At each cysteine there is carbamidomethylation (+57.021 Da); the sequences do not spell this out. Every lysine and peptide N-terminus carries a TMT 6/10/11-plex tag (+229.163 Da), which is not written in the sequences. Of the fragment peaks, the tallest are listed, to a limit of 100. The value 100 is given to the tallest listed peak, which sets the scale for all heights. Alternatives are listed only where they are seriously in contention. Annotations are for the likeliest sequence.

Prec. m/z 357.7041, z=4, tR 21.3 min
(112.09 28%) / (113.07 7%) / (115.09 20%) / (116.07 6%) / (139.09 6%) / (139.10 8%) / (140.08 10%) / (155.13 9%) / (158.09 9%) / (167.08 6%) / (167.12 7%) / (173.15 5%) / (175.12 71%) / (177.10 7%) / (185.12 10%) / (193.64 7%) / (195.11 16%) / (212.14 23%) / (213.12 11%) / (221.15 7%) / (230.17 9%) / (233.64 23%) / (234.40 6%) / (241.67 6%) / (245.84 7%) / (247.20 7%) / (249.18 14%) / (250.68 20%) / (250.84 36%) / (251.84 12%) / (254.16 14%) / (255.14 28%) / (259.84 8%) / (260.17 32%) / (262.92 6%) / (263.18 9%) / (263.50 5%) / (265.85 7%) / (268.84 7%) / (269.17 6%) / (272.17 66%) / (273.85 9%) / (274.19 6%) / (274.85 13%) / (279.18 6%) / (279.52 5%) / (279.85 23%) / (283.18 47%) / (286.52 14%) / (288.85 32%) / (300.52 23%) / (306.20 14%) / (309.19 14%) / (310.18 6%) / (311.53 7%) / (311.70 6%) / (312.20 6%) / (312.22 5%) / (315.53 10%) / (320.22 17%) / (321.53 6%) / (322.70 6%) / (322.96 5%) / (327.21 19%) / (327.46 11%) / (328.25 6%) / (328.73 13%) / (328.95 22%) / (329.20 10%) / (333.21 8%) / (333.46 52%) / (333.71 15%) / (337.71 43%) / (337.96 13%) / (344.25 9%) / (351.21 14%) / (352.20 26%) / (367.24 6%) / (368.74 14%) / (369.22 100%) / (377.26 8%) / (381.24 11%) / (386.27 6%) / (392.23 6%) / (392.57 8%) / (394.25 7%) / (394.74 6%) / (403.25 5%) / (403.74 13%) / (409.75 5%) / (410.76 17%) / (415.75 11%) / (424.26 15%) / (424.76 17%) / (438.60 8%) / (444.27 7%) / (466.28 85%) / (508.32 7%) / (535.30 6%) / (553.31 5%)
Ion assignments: {"y(1)+ +R": 175.12, "y(2)+ +P": 272.17, "y(3)+ +P": 369.22, "y(3)++": 185.12, "y(4)+ +P": 466.28, "y(4)++": 233.64, "b(1)+ +R": 386.27, "b(1)++": 193.64, "b(3)++ +RP": 320.22, "b(4)+++ +R": 265.85, "y(1)-NH3+": 158.09, "y(2)-H2O+": 254.16, "y(2)-NH3+": 255.14, "y(3)-H2O+": 351.21, "y(3)-NH3+": 352.20, "y(5)-H3PO4+": 535.30, "b(2)-NH3++": 263.18, "b(3)-NH3++": 311.70, "parent-H3PO4++++": 333.21, "imm(R-NH3)": 112.09, "intact tag": 230.17}
First choice: RRPRS[Phospho]PPPR
Conf.: near certain
Modified residues: phosphorylation on S5
Calculated mass: 1426.7874 Da
Precursor mass error: -0.0 ppm
Explained intensity: 36%
Bonds covered: 7 of 8
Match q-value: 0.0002
Measured neutral mass: 1426.787 Da
Order taken from the database: R2-P3

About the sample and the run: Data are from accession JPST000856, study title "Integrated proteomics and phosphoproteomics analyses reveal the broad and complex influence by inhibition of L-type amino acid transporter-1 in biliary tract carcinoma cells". The sample derives from Homo sapiens. Conditions of this sample: strain: HuCCT1; material: biliary tract cancer cells; extract: IMAC phosphopeptide enrichment. Peptides were produced with trypsin as the protease. Instrument: Q Exactive.